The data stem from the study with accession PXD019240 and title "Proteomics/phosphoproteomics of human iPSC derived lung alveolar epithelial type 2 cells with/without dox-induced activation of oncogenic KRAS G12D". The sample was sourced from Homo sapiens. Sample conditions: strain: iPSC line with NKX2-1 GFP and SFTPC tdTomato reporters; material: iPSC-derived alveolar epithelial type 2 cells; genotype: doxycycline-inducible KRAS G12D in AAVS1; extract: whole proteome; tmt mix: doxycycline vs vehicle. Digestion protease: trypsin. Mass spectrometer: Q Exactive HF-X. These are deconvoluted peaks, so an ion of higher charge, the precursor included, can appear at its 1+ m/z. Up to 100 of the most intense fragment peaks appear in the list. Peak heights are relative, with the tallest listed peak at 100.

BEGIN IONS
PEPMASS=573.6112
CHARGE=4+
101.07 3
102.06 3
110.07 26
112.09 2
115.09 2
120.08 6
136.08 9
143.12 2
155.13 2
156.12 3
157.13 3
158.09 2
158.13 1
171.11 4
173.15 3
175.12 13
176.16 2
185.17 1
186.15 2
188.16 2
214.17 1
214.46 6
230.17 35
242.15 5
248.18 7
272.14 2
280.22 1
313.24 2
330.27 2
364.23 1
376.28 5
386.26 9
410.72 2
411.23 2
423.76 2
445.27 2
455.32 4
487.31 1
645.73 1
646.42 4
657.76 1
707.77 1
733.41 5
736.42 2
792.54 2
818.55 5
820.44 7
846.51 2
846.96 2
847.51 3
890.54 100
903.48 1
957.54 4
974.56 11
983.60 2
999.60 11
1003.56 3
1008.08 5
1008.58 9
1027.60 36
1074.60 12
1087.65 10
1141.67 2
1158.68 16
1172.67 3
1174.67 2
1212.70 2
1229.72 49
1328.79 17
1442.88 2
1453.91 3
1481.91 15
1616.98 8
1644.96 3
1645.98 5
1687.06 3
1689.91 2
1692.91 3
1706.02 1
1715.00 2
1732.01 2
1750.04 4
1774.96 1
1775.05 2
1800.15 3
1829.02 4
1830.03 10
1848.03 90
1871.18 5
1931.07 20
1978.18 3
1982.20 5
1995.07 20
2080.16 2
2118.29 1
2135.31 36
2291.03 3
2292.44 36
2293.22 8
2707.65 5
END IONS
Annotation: no ion series assigned
Assignment: unknown
Observed mass: 2290.416 Da